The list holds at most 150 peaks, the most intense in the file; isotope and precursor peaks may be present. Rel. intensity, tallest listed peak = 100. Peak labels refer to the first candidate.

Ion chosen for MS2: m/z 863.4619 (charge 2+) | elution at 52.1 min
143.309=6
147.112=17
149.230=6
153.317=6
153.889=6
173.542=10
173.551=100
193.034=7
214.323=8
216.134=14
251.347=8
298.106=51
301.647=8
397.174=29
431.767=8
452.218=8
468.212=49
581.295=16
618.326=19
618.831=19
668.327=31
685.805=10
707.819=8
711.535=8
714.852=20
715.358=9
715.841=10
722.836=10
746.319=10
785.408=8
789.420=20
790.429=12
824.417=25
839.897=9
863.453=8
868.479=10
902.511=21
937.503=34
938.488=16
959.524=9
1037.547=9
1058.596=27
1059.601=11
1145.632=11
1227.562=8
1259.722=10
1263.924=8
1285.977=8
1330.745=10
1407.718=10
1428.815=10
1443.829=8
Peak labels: y(1) (147.112); y(2) (298.106); y(3) (397.174); y(4) (468.212); y(5) (581.295); y(6) (668.327); y(8) (824.417); y(9) (937.503); b(2) (216.134); b(8) (789.420); b(9) (902.511); b(10) (959.524); b(11) (1058.596); b(12) (1145.632); b(15) (1428.815); b(8) isotope (790.429); b(11) isotope (1059.601)
Suggested sequence: SKFGANAILGVSLAVC(+47.98)K
ID confidence: 90%
Formula: C75H128N20O24S
Precursor error: -2.2 ppm
Explained intensity: 48%
Stretches of unproven order: S1-K2, F3-I8

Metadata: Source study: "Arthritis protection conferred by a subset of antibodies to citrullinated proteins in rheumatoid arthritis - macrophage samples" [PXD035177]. The sample was taken from Mus musculus. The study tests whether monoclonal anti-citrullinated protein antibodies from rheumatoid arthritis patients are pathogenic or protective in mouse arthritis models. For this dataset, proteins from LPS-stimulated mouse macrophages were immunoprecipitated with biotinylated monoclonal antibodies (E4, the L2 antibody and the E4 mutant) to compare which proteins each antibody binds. Recorded for this sample: material: macrophage protein extract; treatment: LPS stimulation overnight; dose: 500 ng/ml LPS; extract: immunoprecipitation with biotinylated monoclonal antibody. Protease: trypsin. Fragmentation by HCD; spectra measured on Orbitrap Fusion Lumos.